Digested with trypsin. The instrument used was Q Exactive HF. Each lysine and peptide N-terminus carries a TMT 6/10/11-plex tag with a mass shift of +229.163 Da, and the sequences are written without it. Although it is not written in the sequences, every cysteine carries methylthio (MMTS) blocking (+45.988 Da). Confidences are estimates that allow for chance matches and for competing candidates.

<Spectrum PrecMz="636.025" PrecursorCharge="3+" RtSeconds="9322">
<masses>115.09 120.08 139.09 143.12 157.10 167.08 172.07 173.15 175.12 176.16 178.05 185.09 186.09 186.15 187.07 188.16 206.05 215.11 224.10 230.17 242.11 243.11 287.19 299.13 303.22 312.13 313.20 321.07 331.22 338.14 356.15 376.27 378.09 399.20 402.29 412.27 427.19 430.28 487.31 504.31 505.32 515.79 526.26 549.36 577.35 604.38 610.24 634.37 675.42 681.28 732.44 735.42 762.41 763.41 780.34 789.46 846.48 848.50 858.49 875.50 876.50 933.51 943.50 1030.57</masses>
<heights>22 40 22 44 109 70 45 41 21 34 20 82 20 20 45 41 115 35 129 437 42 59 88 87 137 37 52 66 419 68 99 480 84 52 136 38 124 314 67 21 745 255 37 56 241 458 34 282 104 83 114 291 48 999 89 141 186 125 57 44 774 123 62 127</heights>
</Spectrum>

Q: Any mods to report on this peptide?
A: No, nothing to report.

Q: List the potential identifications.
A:
- TVFGELPSGGGAVEK - confident

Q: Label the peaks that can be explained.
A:
mz,ion
120.08,imm F
157.10,internal PS-CO
167.08,internal PS-H2O
172.07,internal GGG
185.09,internal PS
186.09,internal GGA
187.07,internal GE
224.10,internal PSG-H2O
230.17,cleaved tag
242.11,internal PSG
243.11,internal GGGA
299.13,internal PSGG
303.22,a1
331.22,b1
356.15,internal PSGGG
376.27,y1
402.29,a2
412.27,b2-H2O
427.19,internal PSGGGA
430.28,b2
487.31,y2-H2O
505.32,y2
515.79,y9++
549.36,a3
577.35,b3
604.38,y3
634.37,b4
675.42,y4
732.44,y5
735.42,a5
763.41,b5
789.46,y6
846.48,y7
848.50,a6
858.49,b6-H2O
876.50,b6
933.51,y8
1030.57,y9

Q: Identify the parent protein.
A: Galactose mutarotase (Galm, Q66HG4, Rattus norvegicus), residues 7 to 21.

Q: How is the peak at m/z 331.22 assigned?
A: m/z 331.22 is assigned as b1, that is, the first residue (T), charge 1+.

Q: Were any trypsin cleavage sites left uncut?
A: Zero.

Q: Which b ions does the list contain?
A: b1, b2, b3, b4, b5 and b6.